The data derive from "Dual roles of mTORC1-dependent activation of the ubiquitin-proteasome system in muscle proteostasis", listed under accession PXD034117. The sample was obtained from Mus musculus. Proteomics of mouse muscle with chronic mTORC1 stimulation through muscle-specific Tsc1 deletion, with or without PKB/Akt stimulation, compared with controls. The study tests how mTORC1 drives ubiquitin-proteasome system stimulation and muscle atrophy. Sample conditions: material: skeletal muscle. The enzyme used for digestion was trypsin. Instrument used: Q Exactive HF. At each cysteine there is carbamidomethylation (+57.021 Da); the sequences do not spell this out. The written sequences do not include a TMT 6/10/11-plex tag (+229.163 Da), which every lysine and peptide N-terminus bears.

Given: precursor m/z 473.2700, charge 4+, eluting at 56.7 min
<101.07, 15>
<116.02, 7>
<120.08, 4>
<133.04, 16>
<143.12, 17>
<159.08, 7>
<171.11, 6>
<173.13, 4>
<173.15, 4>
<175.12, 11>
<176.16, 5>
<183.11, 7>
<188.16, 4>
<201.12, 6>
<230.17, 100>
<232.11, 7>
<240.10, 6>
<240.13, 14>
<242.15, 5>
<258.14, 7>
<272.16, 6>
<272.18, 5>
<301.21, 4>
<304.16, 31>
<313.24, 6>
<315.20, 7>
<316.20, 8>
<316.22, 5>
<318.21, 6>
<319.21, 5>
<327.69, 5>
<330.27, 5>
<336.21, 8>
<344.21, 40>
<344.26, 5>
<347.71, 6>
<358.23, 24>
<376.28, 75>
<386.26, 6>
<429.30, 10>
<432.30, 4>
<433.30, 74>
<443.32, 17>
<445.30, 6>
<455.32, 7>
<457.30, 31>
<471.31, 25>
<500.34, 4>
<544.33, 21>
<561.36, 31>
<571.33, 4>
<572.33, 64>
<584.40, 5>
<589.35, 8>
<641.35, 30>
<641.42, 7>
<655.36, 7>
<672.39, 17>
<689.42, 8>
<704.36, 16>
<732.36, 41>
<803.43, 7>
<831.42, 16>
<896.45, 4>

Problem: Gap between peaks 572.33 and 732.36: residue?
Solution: The peaks are 160.03 apart, matching cysteine (C) with carbamidomethylation with residue mass 160.03.

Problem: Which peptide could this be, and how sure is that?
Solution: NLDCVVTGLQQGK
Est. probability: 99%

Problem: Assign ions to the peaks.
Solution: 101.07 is immonium Q, 133.04 is immonium C(cam), 143.12 is int(GL-CO), 159.08 is int(TG), 171.11 is int(GL), 173.13 is int(VT-CO), 183.11 is int(VT-H2O), 201.12 is int(VT), 230.17 is tag ion, 240.13 is int(VTG-H2O), 242.15 is int(LQ), 258.14 is int(VTG), 272.16 is int(TGL), 316.22 is a1, 344.21 is b1, 376.28 is y1, 429.30 is a2, 433.30 is y2, 457.30 is b2, 544.33 is a3, 561.36 is y3, 572.33 is b3, 672.39 is y4-NH3, 689.42 is y4, 704.36 is a4, 732.36 is b4, 803.43 is a5, 831.42 is b5

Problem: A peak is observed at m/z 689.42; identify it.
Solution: m/z 689.42 is assigned as y4, that is, the last 4 residues (QQGK), charge 1+.

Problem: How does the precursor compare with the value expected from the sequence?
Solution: Theoretical m/z = 473.2684, thus error = +3.3 ppm.